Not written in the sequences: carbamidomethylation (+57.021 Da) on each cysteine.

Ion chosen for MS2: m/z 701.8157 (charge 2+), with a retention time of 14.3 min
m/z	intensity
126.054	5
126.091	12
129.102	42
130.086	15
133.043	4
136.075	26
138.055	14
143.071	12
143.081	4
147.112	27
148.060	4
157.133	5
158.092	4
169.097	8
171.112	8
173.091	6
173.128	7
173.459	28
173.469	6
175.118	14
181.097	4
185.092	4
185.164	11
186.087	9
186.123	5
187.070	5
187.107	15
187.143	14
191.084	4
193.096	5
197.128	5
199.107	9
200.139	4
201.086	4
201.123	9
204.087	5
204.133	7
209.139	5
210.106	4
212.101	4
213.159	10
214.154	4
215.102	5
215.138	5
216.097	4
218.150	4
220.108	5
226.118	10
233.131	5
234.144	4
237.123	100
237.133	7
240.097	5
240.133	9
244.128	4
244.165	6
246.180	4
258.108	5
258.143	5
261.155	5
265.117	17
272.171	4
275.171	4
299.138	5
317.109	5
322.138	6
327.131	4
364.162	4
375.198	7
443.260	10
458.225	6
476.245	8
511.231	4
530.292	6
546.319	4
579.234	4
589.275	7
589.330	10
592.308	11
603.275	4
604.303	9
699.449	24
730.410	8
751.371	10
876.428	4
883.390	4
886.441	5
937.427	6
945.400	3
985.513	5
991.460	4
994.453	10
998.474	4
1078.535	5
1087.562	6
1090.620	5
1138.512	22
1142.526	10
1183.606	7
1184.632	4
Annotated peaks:
* 129.102 = y1-18
* 130.086 = y1-17
* 136.075 = imm Y
* 147.112 = y1
* 237.123 = a2
* 244.128 = y2-17
* 261.155 = y2
* 265.117 = b2
* 322.138 = b3
* 375.198 = y3
* 476.245 = y4
* 604.303 = y6
* 751.371 = y7
* 937.427 = y9
* 994.453 = y10
* 1138.512 = y12
Potential peptides: {"TYGSGGEFGATNNK": "99%"}
PTMs: none; Elemental formula: C59H87N17O23; Theoretical neutral mass: 1401.6161 Da; Mass error: +0.6 ppm; Cleavages seen: 10 of 13; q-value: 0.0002; Order not shown by the fragments: T1-Y2, G6-E7, G9-A10

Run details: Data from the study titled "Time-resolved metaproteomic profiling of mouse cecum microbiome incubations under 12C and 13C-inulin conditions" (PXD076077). Protease: trypsin. Instrument: Orbitrap Fusion, HCD.